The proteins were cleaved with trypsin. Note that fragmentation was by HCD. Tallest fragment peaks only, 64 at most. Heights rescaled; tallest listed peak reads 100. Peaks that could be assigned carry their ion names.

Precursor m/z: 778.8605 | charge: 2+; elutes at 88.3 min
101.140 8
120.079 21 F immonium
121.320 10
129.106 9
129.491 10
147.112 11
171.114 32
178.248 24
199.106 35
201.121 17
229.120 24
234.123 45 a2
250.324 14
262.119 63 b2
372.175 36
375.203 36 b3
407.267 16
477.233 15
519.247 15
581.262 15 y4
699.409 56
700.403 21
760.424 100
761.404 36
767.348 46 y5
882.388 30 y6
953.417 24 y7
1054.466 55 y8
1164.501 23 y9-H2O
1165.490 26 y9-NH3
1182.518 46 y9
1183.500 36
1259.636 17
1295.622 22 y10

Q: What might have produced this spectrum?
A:
1. NFIQTADWEYNR, 99%

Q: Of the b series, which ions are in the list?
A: b2 and b3.

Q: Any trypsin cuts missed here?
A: None were missed.

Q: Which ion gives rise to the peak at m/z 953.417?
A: Peak at m/z 953.417, assigned y7: the last 7 residues (ADWEYNR), charge 1+.